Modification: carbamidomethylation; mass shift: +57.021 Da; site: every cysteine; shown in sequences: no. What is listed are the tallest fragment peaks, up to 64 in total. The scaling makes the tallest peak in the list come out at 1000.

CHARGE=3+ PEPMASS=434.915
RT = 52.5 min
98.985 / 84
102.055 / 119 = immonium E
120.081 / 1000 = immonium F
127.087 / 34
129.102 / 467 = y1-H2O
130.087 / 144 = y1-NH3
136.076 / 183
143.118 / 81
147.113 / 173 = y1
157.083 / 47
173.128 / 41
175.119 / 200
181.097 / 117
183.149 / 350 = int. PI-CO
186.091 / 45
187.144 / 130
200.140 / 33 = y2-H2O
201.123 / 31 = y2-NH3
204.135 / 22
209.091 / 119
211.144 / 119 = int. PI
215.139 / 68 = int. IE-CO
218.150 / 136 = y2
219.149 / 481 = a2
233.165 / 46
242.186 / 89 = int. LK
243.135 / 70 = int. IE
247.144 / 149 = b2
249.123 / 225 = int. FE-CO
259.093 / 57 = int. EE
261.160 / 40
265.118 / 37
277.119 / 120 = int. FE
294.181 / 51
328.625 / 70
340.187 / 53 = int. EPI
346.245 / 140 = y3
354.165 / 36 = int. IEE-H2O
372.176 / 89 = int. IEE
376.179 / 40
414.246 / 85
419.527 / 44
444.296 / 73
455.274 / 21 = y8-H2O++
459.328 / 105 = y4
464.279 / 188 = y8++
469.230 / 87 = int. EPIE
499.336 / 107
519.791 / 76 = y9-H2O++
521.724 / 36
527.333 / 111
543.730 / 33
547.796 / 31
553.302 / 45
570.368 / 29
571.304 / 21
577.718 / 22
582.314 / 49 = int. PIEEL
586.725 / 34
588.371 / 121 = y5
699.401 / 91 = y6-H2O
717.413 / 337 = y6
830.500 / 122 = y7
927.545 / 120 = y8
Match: VFEPIEELKAK, probability 0.99
Modifications: none; Formula: C61H99N13O18; Theoretical neutral mass: 1301.7231 Da; Explained intensity: 73%; Cleavages seen: 9 of 10; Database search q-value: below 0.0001; From protein: Acyl-CoA dehydrogenase (DPMN_187919, A0A9D4DPW6); Residues: 52-62; Taxon: Dreissena polymorpha

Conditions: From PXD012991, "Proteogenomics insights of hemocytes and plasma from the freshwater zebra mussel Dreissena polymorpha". Derived from Dreissena polymorpha. The proteins had been digested by trypsin. Instrument | Q Exactive.